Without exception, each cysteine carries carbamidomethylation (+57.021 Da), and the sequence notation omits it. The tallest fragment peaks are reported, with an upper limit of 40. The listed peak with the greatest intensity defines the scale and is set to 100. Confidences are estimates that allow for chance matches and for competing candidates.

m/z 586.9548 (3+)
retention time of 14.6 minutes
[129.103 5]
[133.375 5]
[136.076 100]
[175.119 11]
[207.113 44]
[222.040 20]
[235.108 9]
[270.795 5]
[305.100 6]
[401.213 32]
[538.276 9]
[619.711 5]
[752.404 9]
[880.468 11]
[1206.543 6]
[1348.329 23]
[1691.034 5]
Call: YASAEDNKQTIHPER
Match probability: 90%
Modified residues: none; Molecular formula: C74H115N23O27; Protein: Uncharacterized protein (SMACR_06091, A0A8S8ZSS7); Protein positions: 207-221; Taxon: Sordaria macrospora; Precursor neutral mass: 1757.843 Da; Order not shown by the fragments: Y1-A2, S3-K8, T10-I11, P13-E14
Annotated peaks:
| m/z | ion |
|---|---|
| 136.076 | Y immonium |
| 207.113 | a2 |
| 401.213 | y3 |
| 880.468 | y7 |
| 175.119 | y1 |
| 235.108 | b2 |
| 538.276 | y4 |
| 752.404 | y6 |

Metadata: Source organism: Sordaria macrospora. Recorded for this sample: genotype: wild type; medium: SWG medium. Enzymatic digestion was performed using trypsin. Setup: Q Exactive HF, HCD.